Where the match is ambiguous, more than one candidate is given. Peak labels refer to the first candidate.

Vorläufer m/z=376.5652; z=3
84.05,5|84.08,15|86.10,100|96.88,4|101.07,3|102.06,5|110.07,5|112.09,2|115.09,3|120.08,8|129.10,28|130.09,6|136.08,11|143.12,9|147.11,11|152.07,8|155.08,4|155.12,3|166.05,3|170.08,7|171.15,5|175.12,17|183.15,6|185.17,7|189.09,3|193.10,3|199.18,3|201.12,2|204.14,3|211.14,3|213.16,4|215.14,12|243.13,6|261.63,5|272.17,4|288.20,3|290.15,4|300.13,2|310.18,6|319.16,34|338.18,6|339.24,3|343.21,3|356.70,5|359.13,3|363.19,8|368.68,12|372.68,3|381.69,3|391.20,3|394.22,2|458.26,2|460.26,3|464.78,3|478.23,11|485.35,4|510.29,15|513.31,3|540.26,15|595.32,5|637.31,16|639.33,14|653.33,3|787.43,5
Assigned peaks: 175.12 y1 +R | 290.15 y2 +N[+0.9840] | 391.20 y3 +T | 478.23 y4 +S | 787.43 y7 +PLV | 394.22 y7²⁺ | 458.26 y8²⁺ +K | 213.16 b2 +VI | 211.14 b4-NH3²⁺ | 185.17 a2 | 339.24 int. IKP | 84.08 K-NH3 immonium | 86.10 L/I immonium | 112.09 R-NH3 immonium
Proposed peptide: VIKPLVSTN[+0.9840]R [favoured]
Measured neutral mass: 1126.674 Da

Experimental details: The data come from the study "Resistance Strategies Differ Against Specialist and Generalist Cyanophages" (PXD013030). Conditions of this sample: organism: Synechococcus; treatment: cyanophage infection. Cleaved with trypsin. Acquired on Q Exactive with HCD.